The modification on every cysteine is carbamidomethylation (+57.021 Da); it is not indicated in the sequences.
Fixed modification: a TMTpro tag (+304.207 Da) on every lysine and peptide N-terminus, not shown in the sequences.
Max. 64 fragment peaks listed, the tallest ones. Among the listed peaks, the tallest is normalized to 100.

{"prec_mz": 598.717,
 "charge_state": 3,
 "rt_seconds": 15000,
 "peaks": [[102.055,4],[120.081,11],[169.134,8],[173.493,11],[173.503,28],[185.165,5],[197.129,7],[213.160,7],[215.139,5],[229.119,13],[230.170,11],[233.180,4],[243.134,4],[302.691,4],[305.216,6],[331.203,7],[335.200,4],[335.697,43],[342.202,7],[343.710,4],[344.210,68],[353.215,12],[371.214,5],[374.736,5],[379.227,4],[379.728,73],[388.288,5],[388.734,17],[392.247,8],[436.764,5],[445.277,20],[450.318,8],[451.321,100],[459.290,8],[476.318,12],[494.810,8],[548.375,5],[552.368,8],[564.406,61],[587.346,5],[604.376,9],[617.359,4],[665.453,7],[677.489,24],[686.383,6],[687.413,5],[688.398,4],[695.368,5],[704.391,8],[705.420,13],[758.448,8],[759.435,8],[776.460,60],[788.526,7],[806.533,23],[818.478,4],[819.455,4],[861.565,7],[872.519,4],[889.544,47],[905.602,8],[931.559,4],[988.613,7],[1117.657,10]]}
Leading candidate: LNMILVQ(deam)ILK
Reliability: very strong
Modified residues: deamidation on Q7
Chemical formula: C71[13C]14H150N14[15N]4O20S
Backbone bonds with an ion: 6 of 9
Protein: Exportin-1 (Xpo1, Q6P5F9)
Observed mass: 1793.129 Da
Matched peaks: 305.216 [intact tag] | 342.202 [int(LVQ(deam))] | 451.321 [y1] | 564.406 [y2] | 677.489 [y3] | 759.435 [b4-NH3] | 776.460 [b4] | 788.526 [y4-H2O] | 806.533 [y4] | 872.519 [b5-NH3] | 889.544 [b5] | 905.602 [y5] | 988.613 [b6] | 1117.657 [b7]

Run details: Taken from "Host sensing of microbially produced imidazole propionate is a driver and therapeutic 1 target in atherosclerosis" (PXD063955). The sample originates from Mus musculus. The sample was digested using trypsin. Data were collected with HCD fragmentation on Orbitrap Fusion.